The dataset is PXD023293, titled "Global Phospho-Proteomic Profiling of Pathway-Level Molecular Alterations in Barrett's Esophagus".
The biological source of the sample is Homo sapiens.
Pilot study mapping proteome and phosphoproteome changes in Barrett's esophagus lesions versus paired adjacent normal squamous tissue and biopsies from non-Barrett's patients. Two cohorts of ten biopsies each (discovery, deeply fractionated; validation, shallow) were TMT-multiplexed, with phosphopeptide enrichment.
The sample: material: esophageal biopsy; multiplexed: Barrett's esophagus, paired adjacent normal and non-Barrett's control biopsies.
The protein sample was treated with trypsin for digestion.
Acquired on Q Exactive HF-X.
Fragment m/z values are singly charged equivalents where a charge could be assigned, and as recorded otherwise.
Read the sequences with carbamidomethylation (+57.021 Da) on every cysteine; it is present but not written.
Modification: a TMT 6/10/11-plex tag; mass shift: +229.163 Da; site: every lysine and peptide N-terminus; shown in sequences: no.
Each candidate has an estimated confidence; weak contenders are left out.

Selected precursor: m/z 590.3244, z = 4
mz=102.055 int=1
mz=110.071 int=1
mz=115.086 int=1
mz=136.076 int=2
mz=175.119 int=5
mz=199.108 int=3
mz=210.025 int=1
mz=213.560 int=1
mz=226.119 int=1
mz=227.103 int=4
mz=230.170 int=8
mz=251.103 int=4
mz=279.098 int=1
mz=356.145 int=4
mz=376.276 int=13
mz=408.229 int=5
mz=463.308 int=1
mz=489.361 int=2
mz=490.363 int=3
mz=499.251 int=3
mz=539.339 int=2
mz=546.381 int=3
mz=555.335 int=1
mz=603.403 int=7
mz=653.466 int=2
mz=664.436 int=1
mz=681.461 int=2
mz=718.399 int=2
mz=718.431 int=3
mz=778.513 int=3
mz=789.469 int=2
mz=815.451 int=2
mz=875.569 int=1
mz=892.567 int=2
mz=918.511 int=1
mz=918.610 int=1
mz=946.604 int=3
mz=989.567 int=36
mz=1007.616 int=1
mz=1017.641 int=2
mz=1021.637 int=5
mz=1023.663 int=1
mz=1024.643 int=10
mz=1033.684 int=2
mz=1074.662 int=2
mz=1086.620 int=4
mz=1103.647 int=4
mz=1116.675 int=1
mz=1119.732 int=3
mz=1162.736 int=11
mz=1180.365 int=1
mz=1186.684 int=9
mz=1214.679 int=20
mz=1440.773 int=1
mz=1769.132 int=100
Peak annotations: 102.06 = Imm-E; 230.17 = intact tag; 356.15 = int PEE; 376.28 = y1; 489.36 = y2; 546.38 = y3; 603.40 = y4; 718.43 = y5; 789.47 = y6; 918.51 = y7; 989.57 = b5; 1086.62 = b6; 1186.68 = a7; 1214.68 = b7; 1440.77 = b9
Interpretation: KEASDPQPEEADGGLK
Reliability: 0.99
Other contenders: none close
Modifications: only the fixed ones
Formula: C93[13C]12H171N22[15N]3O35
Share of listed intensity explained: 36%
Backbone bonds with an ion: 10 of 15